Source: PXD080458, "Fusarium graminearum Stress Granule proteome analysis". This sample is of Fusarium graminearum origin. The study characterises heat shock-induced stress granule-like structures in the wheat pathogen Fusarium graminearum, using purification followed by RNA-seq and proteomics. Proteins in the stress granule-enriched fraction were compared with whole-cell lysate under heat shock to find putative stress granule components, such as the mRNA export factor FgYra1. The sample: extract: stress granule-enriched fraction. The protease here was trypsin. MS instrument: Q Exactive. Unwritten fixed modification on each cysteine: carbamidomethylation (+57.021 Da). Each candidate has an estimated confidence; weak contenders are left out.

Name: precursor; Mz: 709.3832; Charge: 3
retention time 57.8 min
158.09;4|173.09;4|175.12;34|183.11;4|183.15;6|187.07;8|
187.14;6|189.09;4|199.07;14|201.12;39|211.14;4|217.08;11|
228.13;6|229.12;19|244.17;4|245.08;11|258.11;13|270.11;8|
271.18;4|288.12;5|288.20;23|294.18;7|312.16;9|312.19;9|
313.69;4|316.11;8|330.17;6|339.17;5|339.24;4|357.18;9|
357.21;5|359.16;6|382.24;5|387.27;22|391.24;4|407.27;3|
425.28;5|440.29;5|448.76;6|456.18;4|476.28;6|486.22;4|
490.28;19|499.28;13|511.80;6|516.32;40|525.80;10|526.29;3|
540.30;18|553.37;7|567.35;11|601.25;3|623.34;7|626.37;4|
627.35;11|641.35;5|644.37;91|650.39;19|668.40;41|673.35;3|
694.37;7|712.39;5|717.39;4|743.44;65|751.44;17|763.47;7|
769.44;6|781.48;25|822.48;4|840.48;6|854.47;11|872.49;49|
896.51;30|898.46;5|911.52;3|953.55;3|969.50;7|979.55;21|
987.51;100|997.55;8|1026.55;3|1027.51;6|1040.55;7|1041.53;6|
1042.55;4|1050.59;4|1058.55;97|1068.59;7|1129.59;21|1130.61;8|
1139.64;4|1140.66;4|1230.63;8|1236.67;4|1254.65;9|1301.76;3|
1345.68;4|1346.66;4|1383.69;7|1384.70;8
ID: DIKPLTLDTAADEVQEVIR - weak, 50% or DIKPLTIDTAADEVQEVIR - weak, 50%
The sequence fits with Ile and with Leu.
Observed mass: 2125.128 Da
Annotation (best match): 158.09 y1-NH3 | 173.09 int TA | 175.12 y1 | 183.15 int PL-CO | 187.07 int AD | 189.09 int DT-CO | 199.07 int DT-H2O | 201.12 a2 | 211.14 int PL | 217.08 int DT | 228.13 int VQ | 229.12 b2 | 245.08 int DE | 258.11 int QE | 270.11 int DTA-H2O | 271.18 y2-NH3 | 288.12 int DTA | 288.20 y2 | 294.18 int PLT-H2O | 312.16 int TLD-H2O | 312.19 int PLT | 313.69 y5-H2O++ | 316.11 int ADE | 330.17 int TLD | 339.17 int EVQ-H2O | 339.24 int IKP | 357.18 int EVQ | 357.21 b3 | 359.16 int DTAA | 382.24 b7-H2O++ | 387.27 y3 | 391.24 b7++ | 425.28 int PLTL | 440.29 int KPLT | 448.76 b8++ | 486.22 int EVQE | 490.28 b9-H2O++ | 499.28 b9++ | 516.32 y4 | 525.80 b10-H2O++ | 526.29 b10-NH3++ | 540.30 int PLTLD | 567.35 b5 | 626.37 y5-H2O | 627.35 y5-NH3 | 641.35 int PLTLDT | 644.37 y5 | 650.39 b6-H2O | 668.40 b6 | 743.44 y6 | 763.47 b7-H2O | 781.48 b7 | 854.47 y7-H2O | 872.49 y7 | 896.51 b8 | 969.50 y8-H2O | 979.55 b9-H2O | 987.51 y8 | 1040.55 y9-H2O | 1050.59 b10-H2O | 1058.55 y9 | 1068.59 b10 | 1129.59 y10 | 1139.64 b11 | 1230.63 y11 | 1254.65 b12 | 1383.69 b13 | 1384.70 b13 13C